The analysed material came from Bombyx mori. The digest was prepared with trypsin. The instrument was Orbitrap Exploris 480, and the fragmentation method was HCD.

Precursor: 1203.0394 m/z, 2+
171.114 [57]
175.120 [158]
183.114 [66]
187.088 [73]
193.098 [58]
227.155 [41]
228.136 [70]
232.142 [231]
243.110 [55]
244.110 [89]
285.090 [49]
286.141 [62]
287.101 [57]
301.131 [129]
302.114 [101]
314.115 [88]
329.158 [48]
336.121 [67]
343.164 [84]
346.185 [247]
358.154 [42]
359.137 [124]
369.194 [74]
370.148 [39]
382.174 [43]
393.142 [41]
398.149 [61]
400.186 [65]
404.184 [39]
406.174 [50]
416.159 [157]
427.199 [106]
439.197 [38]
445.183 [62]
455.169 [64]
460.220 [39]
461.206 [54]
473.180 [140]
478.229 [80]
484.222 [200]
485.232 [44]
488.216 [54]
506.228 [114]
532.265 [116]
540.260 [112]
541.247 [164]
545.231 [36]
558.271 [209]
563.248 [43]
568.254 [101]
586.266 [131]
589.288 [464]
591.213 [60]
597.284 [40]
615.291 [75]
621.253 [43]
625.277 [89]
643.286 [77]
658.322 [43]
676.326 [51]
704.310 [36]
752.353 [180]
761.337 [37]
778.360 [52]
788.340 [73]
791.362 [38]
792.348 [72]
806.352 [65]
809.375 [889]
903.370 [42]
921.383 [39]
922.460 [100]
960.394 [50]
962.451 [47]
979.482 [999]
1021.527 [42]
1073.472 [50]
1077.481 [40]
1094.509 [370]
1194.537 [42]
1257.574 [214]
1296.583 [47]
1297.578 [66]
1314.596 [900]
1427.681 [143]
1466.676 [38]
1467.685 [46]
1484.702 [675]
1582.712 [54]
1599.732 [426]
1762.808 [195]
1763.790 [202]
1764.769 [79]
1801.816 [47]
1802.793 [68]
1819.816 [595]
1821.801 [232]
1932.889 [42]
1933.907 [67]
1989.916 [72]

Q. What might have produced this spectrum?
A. GGWDGLGYDGLGYDGIGYGWNGR
Estimated probability: 0.99
Alternatives: none found

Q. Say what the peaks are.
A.
mz,ion
171.114,internal GL
175.120,y1
228.136,internal GLG
232.142,y2
244.110,internal GW
286.141,internal DGL
301.131,b3
302.114,internal WD
329.158,y3-NH3
336.121,internal GYD
343.164,internal DGLG
346.185,y3
358.154,internal GWN
359.137,internal GWD
393.142,internal GYDG
398.149,b4-H2O
416.159,b4
445.183,a5
455.169,b5-H2O
473.180,b5
532.265,y4
558.271,a6
568.254,b6-H2O
586.266,b6
589.288,y5
615.291,a7
625.277,b7-H2O
643.286,b7
752.353,y6
778.360,a8
788.340,b8-H2O
791.362,y15-H2O^2
792.348,y7-NH3
806.352,b8
809.375,y7
903.370,b9-H2O
921.383,b9
922.460,y8
960.394,b10-H2O
962.451,y9-NH3
979.482,y9
1073.472,b11-H2O
1077.481,y10-NH3
1094.509,y10
1194.537,precursor-NH3^2
1257.574,y11
1296.583,y12-H2O
1297.578,y12-NH3
1314.596,y12
1427.681,y13
1467.685,y14-NH3
1484.702,y14
1582.712,y15-NH3
1599.732,y15
1762.808,y16
1801.816,y17-H2O
1802.793,y17-NH3
1819.816,y17
1932.889,y18
1933.907,y18 isotope
1989.916,y19

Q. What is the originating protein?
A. Chorion early B (ErB.2, Q17215), residues 35 to 57.